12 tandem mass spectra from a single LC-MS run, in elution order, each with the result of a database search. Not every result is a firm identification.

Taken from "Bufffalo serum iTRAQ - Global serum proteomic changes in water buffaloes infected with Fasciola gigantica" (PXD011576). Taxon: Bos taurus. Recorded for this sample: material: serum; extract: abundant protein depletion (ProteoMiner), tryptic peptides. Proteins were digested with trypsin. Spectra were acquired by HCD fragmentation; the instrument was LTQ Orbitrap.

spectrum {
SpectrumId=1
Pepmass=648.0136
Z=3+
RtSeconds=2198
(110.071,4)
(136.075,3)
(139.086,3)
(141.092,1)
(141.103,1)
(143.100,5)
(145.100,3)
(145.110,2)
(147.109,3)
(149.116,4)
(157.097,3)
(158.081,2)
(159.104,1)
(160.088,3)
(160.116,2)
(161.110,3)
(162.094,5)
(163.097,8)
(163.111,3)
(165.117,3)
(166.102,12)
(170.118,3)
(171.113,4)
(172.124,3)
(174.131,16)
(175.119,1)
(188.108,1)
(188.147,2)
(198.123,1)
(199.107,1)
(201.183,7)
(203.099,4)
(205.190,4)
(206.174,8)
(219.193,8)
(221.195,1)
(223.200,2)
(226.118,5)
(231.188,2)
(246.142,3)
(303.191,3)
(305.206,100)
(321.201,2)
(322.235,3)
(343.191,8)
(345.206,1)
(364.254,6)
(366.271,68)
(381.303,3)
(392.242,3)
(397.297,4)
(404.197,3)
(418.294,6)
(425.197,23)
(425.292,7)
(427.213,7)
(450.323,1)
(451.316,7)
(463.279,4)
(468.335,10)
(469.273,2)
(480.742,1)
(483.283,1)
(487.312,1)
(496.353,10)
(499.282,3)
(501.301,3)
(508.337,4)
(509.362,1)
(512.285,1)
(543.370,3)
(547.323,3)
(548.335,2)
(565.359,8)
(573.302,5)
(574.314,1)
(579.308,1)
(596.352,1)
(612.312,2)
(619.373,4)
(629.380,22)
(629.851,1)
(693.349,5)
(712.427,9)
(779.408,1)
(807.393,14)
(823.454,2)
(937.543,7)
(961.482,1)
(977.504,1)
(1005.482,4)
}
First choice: [+304.2054]-LC[+58.0055]NNPTPQFGGK[+304.2054]
ID confidence: probable
Explained peaks: 418.29 -> b1, 451.32 -> y1, 469.27 -> y6++, 508.34 -> y2, 548.34 -> y3-NH3, 565.36 -> y3, 579.31 -> b2, 693.35 -> b3, 712.43 -> y4, 807.39 -> b4, 823.45 -> y5-NH3, 937.54 -> y6

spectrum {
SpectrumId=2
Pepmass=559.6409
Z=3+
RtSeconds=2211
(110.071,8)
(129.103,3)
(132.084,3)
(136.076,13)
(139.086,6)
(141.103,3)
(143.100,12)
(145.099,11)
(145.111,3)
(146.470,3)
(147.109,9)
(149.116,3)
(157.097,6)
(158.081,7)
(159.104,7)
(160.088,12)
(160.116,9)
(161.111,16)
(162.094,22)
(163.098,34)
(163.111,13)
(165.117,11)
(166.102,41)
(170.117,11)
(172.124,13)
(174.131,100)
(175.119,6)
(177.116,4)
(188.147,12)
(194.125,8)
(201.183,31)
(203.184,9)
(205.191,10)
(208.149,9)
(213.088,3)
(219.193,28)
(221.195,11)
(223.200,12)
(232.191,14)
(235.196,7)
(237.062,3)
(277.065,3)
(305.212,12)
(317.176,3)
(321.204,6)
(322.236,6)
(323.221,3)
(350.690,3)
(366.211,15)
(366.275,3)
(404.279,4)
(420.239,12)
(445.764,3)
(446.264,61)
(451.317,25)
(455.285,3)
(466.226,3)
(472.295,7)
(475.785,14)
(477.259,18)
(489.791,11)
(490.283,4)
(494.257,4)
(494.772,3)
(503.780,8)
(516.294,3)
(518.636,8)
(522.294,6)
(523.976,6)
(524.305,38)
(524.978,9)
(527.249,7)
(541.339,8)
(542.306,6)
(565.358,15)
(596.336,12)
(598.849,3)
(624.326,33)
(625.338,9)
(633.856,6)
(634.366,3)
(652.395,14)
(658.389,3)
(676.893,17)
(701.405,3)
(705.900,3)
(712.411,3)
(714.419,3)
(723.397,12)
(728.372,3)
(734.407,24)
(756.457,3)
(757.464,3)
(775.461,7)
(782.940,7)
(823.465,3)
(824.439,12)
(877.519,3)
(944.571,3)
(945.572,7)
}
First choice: unknown

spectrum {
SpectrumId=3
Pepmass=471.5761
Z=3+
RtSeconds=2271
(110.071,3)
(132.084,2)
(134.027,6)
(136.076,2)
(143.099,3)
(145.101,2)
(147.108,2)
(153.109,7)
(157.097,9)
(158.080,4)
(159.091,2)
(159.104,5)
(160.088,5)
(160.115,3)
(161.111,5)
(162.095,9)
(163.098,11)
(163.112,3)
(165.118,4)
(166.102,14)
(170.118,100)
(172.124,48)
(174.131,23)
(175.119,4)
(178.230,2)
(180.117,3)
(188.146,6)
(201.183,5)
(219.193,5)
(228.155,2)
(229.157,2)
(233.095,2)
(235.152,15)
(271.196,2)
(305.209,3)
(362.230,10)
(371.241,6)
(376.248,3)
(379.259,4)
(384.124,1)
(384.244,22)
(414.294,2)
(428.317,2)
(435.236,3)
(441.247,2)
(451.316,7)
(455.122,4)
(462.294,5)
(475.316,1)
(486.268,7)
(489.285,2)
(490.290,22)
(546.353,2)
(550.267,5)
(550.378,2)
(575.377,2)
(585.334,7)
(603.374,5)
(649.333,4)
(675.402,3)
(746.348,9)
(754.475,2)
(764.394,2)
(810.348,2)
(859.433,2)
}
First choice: [+304.2054]-GQLC[+58.0055]VDLM[+15.9949]R
ID confidence: probable
Explained peaks: 175.12 -> y1, 362.23 -> b1, 371.24 -> y3-CH4SO, 435.24 -> y3, 462.29 -> a2, 486.27 -> y4-CH4SO, 490.29 -> b2, 550.27 -> y4, 575.38 -> a3, 585.33 -> y5-CH4SO, 603.37 -> b3, 649.33 -> y5, 746.35 -> y6-CH4SO, 764.39 -> b4, 810.35 -> y6, 859.43 -> y7-CH4SO

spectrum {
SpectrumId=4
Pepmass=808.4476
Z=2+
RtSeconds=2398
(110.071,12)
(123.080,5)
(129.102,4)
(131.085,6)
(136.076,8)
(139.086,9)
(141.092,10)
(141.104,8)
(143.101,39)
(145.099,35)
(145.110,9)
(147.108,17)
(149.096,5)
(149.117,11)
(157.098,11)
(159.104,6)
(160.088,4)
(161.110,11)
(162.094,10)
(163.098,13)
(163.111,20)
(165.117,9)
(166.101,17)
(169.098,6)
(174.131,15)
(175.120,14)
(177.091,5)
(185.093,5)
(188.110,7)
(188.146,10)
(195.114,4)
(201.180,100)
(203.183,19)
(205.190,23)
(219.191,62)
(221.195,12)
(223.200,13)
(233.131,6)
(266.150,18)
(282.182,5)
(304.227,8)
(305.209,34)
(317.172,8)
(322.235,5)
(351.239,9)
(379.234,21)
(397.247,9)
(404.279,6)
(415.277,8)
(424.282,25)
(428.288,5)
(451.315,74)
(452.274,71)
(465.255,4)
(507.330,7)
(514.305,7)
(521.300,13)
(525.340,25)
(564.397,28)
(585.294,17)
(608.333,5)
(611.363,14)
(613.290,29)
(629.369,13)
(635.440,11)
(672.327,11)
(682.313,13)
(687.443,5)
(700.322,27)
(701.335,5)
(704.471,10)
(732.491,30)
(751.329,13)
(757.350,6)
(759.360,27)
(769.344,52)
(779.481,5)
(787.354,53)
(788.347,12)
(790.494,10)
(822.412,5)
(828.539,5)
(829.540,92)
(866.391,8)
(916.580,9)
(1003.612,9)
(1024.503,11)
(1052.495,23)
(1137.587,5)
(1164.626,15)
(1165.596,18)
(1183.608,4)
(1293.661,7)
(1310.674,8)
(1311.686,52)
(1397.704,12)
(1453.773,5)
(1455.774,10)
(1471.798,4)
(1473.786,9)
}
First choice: [+304.2054]-FC[+58.0055]SSPPALK[+304.2054]
ID confidence: probable
Explained peaks: 266.15 -> internal PPA, 282.18 -> internal PAL, 305.21 -> intact tag, 379.23 -> internal PPAL, 415.28 -> y5++, 424.28 -> a1, 451.32 -> y1, 452.27 -> b1, 564.40 -> y2, 585.29 -> a2, 613.29 -> b2, 635.44 -> y3, 672.33 -> a3, 682.31 -> b3-H2O, 700.32 -> b3, 732.49 -> y4, 759.36 -> a4, 769.34 -> b4-H2O, 787.35 -> b4, 829.54 -> y5, 866.39 -> b5-H2O, 916.58 -> y6, 1003.61 -> y7, 1024.50 -> a7, 1052.50 -> b7, 1137.59 -> a8, 1164.63 -> y8, 1165.60 -> b8

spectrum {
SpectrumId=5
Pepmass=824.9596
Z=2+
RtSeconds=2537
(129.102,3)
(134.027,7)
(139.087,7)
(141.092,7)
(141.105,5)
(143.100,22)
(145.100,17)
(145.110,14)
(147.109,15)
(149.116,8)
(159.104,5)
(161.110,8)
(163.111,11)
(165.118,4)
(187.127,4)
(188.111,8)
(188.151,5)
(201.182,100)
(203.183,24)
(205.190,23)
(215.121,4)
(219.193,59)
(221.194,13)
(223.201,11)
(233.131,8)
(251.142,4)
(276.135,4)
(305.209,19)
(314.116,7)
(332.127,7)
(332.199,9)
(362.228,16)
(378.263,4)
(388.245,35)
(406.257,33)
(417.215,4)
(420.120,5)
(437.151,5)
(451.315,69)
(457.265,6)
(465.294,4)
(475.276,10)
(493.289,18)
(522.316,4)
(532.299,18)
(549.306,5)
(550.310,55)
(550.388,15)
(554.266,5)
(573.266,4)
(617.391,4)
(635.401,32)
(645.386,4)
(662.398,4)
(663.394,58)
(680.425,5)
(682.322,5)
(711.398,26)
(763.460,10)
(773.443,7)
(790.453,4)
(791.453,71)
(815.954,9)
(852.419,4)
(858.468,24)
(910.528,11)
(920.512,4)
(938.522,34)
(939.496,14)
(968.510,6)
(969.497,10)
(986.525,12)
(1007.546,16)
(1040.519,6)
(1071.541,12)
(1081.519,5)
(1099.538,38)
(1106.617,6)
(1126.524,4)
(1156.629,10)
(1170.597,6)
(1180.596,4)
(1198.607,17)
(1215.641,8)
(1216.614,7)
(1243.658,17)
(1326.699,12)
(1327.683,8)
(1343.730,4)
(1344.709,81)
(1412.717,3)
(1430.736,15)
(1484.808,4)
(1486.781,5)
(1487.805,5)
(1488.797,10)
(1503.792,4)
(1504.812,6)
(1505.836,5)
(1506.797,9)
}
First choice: [+304.2054]-TSGIQFC[+58.0055]VK[+304.2054]
ID confidence: probable
Explained peaks: 276.14 -> internal QF, 305.21 -> intact tag, 378.26 -> a1, 406.26 -> b1, 451.32 -> y1, 465.29 -> a2, 475.28 -> b2-H2O, 493.29 -> b2, 522.32 -> a3, 532.30 -> b3-H2O, 550.31 -> b3, 550.39 -> y2, 635.40 -> a4, 645.39 -> b4-H2O, 663.39 -> b4, 711.40 -> y3, 763.46 -> a5, 773.44 -> b5-H2O, 791.45 -> b5, 815.95 -> precursor-H2O++, 858.47 -> y4, 910.53 -> a6, 920.51 -> b6-H2O, 938.52 -> b6, 969.50 -> y5-NH3, 986.53 -> y5, 1071.54 -> a7, 1081.52 -> b7-H2O, 1099.54 -> b7, 1156.63 -> y7, 1180.60 -> b8-H2O, 1198.61 -> b8, 1243.66 -> y8

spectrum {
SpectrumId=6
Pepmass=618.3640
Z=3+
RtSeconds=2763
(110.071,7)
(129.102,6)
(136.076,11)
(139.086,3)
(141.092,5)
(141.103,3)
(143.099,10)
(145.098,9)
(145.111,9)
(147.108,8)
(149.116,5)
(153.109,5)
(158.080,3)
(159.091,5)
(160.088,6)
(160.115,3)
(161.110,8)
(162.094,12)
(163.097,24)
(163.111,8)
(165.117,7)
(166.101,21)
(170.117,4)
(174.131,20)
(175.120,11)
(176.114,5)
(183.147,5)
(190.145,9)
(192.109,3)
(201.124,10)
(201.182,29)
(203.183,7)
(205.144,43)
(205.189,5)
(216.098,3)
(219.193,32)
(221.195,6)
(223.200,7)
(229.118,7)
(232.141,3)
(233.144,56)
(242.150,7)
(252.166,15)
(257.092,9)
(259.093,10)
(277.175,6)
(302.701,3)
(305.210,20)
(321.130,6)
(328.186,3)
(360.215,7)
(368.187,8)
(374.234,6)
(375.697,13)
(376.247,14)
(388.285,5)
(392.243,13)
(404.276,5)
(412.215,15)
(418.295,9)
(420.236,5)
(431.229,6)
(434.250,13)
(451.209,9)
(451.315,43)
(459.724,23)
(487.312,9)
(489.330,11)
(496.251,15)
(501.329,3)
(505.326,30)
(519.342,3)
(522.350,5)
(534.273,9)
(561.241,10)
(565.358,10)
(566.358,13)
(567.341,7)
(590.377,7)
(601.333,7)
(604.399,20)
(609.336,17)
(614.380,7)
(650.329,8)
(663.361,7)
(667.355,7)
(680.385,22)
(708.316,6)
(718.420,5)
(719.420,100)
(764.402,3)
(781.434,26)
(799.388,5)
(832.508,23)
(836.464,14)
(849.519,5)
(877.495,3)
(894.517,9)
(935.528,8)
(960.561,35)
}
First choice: [iTRAQ8plex]-SLVDLQLTNNK[iTRAQ8plex]
ID confidence: probable
Explained peaks: 305.21 -> intact tag, 328.19 -> internal LVD, 392.24 -> b1, 451.32 -> y1, 487.31 -> b2-H2O, 505.33 -> b2, 565.36 -> y2, 604.40 -> b3, 719.42 -> b4, 832.51 -> b5, 960.56 -> b6

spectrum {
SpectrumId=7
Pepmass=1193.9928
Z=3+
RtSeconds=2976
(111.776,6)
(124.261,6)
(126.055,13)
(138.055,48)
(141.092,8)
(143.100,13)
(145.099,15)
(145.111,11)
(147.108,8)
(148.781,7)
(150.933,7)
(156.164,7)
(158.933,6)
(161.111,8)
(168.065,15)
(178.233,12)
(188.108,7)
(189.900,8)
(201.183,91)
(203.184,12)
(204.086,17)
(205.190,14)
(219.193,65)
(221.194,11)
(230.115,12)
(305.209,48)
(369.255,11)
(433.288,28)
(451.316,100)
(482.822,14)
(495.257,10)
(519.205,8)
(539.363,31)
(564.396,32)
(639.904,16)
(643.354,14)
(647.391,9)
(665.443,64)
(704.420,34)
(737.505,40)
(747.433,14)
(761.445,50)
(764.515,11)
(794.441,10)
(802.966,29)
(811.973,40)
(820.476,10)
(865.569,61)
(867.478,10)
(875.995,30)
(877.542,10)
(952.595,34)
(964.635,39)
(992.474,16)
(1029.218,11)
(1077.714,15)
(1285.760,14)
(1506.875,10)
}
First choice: [iTRAQ8plex]-K[iTRAQ8plex]NLLESMPTQSEQEK[iTRAQ8plex]EVNMK[iTRAQ8plex]
ID confidence: likely
Explained peaks: 305.21 -> intact tag, 369.26 -> b1++, 451.32 -> y1, 482.82 -> b3++, 539.36 -> b4++, 647.39 -> b6++, 737.51 -> b1, 761.45 -> b8++, 802.97 -> b9-H2O++, 811.97 -> b9++, 867.48 -> b10-NH3++, 876.00 -> b10++, 964.64 -> b3, 1077.71 -> b4

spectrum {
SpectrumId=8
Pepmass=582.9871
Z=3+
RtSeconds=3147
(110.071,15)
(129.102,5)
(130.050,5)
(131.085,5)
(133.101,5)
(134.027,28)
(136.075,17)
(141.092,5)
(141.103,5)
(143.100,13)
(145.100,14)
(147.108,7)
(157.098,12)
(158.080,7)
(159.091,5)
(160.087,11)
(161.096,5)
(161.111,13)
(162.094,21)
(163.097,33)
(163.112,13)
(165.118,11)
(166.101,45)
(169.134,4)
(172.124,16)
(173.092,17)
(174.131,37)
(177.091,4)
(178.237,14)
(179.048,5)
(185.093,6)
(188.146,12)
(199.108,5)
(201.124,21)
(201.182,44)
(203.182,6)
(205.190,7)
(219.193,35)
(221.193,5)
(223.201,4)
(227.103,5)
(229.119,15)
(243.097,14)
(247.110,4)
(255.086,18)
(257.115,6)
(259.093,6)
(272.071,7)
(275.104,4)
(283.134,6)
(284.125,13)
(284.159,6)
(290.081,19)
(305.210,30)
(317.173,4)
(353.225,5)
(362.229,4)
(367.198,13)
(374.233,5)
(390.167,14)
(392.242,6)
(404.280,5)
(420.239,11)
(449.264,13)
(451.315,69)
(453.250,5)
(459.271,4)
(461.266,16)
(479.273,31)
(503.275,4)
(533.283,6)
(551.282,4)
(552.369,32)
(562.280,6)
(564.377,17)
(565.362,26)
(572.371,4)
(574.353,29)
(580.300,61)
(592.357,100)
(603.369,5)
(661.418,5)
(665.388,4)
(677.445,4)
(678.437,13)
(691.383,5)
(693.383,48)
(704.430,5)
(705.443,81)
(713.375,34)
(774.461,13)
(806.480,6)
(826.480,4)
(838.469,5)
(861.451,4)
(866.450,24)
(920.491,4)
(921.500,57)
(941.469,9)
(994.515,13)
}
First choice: [+304.2054]-GSMILDIC[+58.0055]TK[+304.2054]
ID confidence: probable
Explained peaks: 305.21 -> intact tag, 362.23 -> b1, 449.26 -> b2, 451.32 -> y1, 552.37 -> y2, 580.30 -> b3, 665.39 -> a4, 693.38 -> b4, 713.38 -> y3, 806.48 -> b5, 826.48 -> y4, 921.50 -> b6, 941.47 -> y5

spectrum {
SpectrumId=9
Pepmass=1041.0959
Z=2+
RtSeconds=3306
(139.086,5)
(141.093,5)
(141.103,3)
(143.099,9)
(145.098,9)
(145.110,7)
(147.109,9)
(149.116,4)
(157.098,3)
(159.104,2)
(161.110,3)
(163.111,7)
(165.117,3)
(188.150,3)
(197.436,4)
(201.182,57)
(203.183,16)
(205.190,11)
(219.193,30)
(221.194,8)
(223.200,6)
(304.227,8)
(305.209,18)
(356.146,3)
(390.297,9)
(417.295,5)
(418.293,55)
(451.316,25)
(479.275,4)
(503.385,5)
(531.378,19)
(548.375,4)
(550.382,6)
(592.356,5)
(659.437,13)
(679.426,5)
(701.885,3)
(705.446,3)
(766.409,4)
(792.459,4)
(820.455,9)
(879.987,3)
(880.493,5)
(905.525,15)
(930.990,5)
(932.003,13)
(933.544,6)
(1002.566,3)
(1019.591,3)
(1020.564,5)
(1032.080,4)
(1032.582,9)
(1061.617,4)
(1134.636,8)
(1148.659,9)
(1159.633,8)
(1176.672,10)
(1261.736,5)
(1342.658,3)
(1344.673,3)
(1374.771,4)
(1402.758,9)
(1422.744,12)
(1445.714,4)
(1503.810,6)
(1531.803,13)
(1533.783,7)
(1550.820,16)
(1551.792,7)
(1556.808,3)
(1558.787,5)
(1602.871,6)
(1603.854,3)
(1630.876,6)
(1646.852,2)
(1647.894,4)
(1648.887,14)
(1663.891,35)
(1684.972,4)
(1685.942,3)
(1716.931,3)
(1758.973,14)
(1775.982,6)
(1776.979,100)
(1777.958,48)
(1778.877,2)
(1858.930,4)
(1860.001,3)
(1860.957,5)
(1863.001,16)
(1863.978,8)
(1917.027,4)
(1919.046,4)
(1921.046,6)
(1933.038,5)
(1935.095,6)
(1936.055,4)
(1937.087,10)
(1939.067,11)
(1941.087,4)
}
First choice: [+304.2054]-LLQC[+58.0055]LSRPEEVK[+304.2054]
ID confidence: probable
Explained peaks: 305.21 -> intact tag, 356.15 -> internal PEE, 390.30 -> a1, 418.29 -> b1, 451.32 -> y1, 503.39 -> a2, 531.38 -> b2, 550.38 -> y2, 659.44 -> b3, 679.43 -> y3, 701.89 -> b9++, 766.41 -> b10++, 792.46 -> a4, 820.46 -> b4, 905.53 -> y5, 933.54 -> b5, 1002.57 -> b6-H2O, 1020.56 -> b6, 1032.08 -> precursor-H2O++, 1032.58 -> precursor-NH3++, 1061.62 -> y6, 1148.66 -> y7, 1159.63 -> b7-NH3, 1176.67 -> b7, 1261.74 -> y8, 1374.77 -> a9, 1402.76 -> b9, 1422.74 -> y9, 1503.81 -> a10, 1531.80 -> b10, 1533.78 -> y10-NH3, 1550.82 -> y10, 1602.87 -> a11, 1630.88 -> b11, 1646.85 -> y11-NH3, 1663.89 -> y11

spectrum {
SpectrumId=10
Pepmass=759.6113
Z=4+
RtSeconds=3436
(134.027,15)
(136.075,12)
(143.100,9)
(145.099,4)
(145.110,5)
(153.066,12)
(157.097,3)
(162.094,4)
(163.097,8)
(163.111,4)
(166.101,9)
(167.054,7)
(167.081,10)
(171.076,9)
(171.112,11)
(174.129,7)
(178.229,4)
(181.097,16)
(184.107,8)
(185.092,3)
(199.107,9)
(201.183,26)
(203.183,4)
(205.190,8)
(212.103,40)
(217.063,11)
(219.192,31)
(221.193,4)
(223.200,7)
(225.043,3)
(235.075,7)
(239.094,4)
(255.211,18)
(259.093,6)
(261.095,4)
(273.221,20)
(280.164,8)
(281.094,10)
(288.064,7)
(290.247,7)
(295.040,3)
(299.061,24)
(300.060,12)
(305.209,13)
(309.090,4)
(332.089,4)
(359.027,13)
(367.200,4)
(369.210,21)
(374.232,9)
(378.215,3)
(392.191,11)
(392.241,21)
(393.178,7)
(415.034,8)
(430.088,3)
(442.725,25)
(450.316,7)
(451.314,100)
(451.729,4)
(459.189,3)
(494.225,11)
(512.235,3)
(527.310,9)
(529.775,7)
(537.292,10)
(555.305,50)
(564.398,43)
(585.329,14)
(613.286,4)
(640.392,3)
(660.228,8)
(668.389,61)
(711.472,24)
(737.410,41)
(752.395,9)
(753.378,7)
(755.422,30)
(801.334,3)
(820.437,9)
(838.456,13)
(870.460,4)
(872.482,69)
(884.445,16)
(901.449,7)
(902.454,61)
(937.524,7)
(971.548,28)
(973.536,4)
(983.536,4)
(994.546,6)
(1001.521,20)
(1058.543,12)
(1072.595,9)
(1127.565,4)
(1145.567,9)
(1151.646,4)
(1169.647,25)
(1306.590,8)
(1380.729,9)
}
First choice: [+304.2054]-SYLSM[+15.9949]VGSC[+58.0055]C[+58.0055]TSPNPTVC[+58.0055]FLK[+304.2054]
ID confidence: probable
Explained peaks: 136.08 -> Imm-Y, 157.10 -> internal VG, 167.08 -> internal SP-H2O, 171.11 -> internal PT-CO, 181.10 -> internal PT-H2O, 184.11 -> internal PN-CO, 185.09 -> internal SP, 199.11 -> internal PT, 212.10 -> internal PN, 217.06 -> internal SM[+15.9949]-H2O, 235.08 -> internal SM[+15.9949], 281.09 -> internal C[+58.0055]F-CO, 305.21 -> intact tag, 309.09 -> internal C[+58.0055]F, 392.24 -> b1, 451.31 -> y1, 459.19 -> internal PTVC[+58.0055], 527.31 -> a2, 537.29 -> b2-H2O, 555.31 -> b2, 564.40 -> y2, 585.33 -> y7++, 640.39 -> a3, 668.39 -> b3, 711.47 -> y3, 737.41 -> b4-H2O, 755.42 -> b4, 838.46 -> b5-CH4SO, 872.48 -> y4, 884.45 -> b5-H2O, 902.45 -> b5, 937.52 -> b6-CH4SO, 971.55 -> y5, 994.55 -> b7-CH4SO, 1001.52 -> b6, 1058.54 -> b7, 1072.60 -> y6, 1127.57 -> b8-H2O, 1145.57 -> b8, 1151.65 -> y7-H2O, 1169.65 -> y7, 1306.59 -> b9, 1380.73 -> y9

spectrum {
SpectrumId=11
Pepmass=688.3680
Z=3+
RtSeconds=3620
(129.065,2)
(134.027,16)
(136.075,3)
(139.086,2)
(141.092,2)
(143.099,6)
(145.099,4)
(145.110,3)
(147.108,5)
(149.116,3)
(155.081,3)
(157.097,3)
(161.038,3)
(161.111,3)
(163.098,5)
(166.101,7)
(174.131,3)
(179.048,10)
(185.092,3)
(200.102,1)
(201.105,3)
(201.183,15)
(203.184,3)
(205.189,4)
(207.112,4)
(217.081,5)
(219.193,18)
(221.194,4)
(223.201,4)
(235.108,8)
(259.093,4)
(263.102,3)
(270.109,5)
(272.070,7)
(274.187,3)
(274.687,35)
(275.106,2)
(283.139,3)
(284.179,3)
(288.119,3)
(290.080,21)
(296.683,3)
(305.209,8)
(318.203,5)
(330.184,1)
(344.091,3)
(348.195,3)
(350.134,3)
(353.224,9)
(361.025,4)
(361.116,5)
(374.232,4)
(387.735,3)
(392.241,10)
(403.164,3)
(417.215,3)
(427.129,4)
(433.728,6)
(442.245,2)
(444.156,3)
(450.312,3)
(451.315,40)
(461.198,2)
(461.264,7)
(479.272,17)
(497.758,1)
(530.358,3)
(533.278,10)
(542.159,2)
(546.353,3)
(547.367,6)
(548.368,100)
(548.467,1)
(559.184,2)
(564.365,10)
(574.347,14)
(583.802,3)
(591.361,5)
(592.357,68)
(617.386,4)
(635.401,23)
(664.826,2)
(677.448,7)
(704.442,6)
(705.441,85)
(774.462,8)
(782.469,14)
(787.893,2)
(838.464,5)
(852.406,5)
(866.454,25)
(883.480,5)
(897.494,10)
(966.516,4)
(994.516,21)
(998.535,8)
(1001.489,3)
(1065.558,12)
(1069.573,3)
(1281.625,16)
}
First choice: [+304.2054]-SSLIC[+58.0055]QATDFSPK[+304.2054]
ID confidence: probable
Explained peaks: 157.10 -> internal SP-CO, 185.09 -> internal SP, 200.10 -> internal QA, 207.11 -> internal FS-CO, 217.08 -> internal TD, 235.11 -> internal FS, 263.10 -> internal DF, 270.11 -> internal ATD-H2O, 274.69 -> y2++, 275.11 -> internal IC[+58.0055], 288.12 -> internal ATD, 290.08 -> internal C[+58.0055]Q, 305.21 -> intact tag, 318.20 -> y3++, 350.13 -> internal DFS, 361.12 -> internal C[+58.0055]QA, 392.24 -> b1, 403.16 -> internal IC[+58.0055]Q, 451.32 -> y1, 461.26 -> b2-H2O, 479.27 -> b2, 530.36 -> y2-H2O, 548.37 -> y2, 564.37 -> a3, 574.35 -> b3-H2O, 592.36 -> b3, 617.39 -> y3-H2O, 635.40 -> y3, 677.45 -> a4, 705.44 -> b4, 782.47 -> y4, 838.46 -> a5, 866.45 -> b5, 897.49 -> y5, 966.52 -> a6, 994.52 -> b6, 998.54 -> y6, 1065.56 -> b7, 1069.57 -> y7, 1281.63 -> b9

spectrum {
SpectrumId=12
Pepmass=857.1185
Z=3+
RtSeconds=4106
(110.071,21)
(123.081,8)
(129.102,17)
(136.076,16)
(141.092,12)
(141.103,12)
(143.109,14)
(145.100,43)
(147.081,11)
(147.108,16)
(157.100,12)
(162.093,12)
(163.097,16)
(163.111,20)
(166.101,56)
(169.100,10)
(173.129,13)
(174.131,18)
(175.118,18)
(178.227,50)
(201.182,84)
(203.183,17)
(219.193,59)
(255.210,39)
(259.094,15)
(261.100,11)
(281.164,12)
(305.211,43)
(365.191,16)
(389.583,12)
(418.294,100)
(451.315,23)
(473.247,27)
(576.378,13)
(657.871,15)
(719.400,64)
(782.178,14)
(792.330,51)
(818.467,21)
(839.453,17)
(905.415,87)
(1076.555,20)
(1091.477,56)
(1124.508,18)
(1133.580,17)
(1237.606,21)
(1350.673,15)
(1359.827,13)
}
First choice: [+304.2054]-IWDVVEK[+304.2054]ADIGC[+58.0055]TPGSGR
ID confidence: probable
Explained peaks: 175.12 -> y1, 305.21 -> intact tag, 418.29 -> b1, 473.25 -> y5, 576.38 -> a2, 719.40 -> b3, 792.33 -> y8, 818.47 -> b4, 905.42 -> y9, 1091.48 -> y11